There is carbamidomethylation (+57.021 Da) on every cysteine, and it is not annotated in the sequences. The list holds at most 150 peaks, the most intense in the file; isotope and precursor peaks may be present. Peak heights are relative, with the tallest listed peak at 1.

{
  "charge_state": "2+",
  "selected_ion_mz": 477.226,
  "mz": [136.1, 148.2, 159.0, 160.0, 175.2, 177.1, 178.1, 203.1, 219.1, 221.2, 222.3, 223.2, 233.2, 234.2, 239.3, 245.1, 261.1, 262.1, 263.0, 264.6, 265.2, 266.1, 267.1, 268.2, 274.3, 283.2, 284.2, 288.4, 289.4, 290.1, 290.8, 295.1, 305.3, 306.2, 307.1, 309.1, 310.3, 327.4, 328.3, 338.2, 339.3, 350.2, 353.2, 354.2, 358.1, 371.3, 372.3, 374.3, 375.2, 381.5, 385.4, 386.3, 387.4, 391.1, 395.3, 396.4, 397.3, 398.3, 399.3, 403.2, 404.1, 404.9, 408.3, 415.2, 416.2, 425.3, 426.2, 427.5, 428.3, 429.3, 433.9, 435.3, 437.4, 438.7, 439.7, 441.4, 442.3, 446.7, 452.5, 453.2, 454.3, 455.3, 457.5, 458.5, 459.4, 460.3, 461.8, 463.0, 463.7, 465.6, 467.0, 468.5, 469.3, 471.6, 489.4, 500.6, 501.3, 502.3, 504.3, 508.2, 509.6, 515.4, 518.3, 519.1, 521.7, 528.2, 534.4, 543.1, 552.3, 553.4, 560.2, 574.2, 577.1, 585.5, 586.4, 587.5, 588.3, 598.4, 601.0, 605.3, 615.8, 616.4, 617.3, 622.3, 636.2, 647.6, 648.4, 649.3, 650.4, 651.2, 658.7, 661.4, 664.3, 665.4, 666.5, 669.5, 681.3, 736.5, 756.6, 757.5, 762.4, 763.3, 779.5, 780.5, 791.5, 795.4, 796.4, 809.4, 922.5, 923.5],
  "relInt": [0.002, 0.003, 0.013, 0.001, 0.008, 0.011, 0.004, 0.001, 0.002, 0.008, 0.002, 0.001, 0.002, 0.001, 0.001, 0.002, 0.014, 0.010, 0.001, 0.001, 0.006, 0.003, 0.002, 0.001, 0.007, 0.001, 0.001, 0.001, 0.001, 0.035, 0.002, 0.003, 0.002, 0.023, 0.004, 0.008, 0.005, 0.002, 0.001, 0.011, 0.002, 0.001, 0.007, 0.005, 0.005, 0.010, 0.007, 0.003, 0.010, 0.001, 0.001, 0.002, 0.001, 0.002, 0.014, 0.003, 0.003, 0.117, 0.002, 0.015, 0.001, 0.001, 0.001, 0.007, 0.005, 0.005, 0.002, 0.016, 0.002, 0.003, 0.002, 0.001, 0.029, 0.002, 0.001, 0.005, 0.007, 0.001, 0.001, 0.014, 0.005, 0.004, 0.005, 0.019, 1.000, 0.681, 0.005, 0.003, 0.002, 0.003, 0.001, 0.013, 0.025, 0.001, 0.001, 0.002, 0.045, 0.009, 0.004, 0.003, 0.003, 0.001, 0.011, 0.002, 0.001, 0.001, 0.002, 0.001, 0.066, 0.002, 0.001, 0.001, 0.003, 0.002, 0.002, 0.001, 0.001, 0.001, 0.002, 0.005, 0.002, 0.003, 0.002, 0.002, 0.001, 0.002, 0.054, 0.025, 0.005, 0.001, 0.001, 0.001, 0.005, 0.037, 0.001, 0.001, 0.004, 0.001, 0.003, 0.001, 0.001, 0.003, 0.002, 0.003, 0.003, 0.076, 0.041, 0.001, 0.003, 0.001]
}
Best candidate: SAFFYYR
Estimated probability: 0.90
Runners-up: none close
Chemical formula: C48H60N10O11
Calculated monoisotopic mass: 952.4443 Da
Matched intensity: 14%
Backbone bonds with an ion: 3 of 6
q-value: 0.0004
Protein: Sulfotransferase (CHLRE_09g387250v5, A8IZI4)
Protein's organism: Chlamydomonas reinhardtii
Observed mass: 952.437 Da
Order taken from the database: S1-A2, Y5-R7
What each peak is: 398.3 y5 2+, 795.4 y5, 648.4 y4, 501.3 y3, 796.4 y5 iso1, 649.3 y4 iso1, 306.2 b3, 502.3 y3 iso1

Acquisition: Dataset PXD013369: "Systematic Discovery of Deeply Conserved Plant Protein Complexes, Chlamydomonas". Material from Chlamydomonas reinhardtii was analysed. Sample conditions: run type: fraction series; strain: UTEX 2337 (cell wall-less); material: whole cells; extract: nuclear extract (CelLytic PN kit); method: size exclusion fractionation (BioSep-SEC-s4000), Orbitrap Fusion; fraction: 34. The protease here was trypsin. Low-resolution MS/MS; allow 0.5 m/z on fragment masses.